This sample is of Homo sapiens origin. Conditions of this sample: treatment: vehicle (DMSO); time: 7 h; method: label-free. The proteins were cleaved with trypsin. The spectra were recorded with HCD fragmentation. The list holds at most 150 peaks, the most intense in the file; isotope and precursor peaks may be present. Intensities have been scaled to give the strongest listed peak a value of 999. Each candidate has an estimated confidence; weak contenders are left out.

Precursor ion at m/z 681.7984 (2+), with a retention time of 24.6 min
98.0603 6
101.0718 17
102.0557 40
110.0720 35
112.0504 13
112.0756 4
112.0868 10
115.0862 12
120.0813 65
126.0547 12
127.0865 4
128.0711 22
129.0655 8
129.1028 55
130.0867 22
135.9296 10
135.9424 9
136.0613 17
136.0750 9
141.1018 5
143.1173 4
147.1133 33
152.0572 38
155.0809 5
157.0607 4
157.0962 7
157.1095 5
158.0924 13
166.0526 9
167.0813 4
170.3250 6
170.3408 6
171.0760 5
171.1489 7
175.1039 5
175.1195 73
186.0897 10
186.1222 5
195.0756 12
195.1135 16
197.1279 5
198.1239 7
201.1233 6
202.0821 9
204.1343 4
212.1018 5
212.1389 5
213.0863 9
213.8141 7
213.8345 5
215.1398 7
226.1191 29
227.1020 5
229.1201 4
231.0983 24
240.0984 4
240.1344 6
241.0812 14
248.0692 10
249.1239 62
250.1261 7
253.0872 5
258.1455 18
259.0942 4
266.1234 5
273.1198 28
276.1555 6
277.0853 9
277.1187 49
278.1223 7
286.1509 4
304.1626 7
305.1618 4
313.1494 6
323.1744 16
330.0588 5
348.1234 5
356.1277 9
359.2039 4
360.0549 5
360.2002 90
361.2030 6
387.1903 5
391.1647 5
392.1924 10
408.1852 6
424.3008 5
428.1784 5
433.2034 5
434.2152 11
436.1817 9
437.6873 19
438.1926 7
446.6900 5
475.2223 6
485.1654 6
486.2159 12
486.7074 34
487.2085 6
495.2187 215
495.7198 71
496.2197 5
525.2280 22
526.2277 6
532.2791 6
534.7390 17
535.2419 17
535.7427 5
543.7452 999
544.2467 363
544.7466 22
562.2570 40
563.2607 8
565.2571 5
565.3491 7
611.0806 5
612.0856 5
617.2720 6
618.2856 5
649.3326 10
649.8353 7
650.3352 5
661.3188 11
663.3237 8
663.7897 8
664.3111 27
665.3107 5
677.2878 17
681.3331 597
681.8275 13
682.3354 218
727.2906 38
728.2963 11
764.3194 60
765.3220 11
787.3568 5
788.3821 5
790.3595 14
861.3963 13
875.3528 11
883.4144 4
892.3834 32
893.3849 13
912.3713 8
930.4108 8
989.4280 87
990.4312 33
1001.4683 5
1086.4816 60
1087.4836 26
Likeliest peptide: FEPPQSDSDGQR [99%]
Calculated mass: 1361.5848 Da | Error: -1.9 ppm | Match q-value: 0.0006 | Protein: U2 snRNP-associated SURP motif-containing protein (U2SURP, O15042) | Location: 231-242 | Observed mass: 1361.582 Da | Stretches of unproven order: F1-E2, G10-Q11
Ion assignments:
Imm-Q	101.0718
Imm-E	102.0557
Imm-R-17	112.0868
Imm-F	120.0813
y1-18	157.1095
y1-17	158.0924
y1	175.1195
GQ internal	186.0897
PP internal	195.1135
PQ-28 internal	198.1239
PQ internal	226.1191
EP internal	227.1020
a2	249.1239
a2+i	250.1261
b2	277.1187
b2+i	278.1223
y2-17	286.1509
PQS internal	313.1494
PPQ internal	323.1744
y3	360.2002
y3+i	361.2030
PQSD internal	428.1784
y8-18^2	437.6873
y8-18^2+i	438.1926
y8^2	446.6900
y4	475.2223
y9-18^2	486.2159
y9-17^2	486.7074
y9-17^2+i	487.2085
y9^2	495.2187
y9^2+i	495.7198
y9^2+2i	496.2197
PPQSD internal	525.2280
PPQSD internal+i	526.2277
y10-18^2	534.7390
y10-18^2+i	535.2419
y10-18^2+2i	535.7427
y10^2	543.7452
y10^2+i	544.2467
y10^2+2i	544.7466
y5	562.2570
y5+i	563.2607
y6	677.2878
y7	764.3194
y7+i	765.3220
y8-17	875.3528
y8	892.3834
y8+i	893.3849
y9	989.4280
y9+i	990.4312
y10	1086.4816
y10+i	1087.4836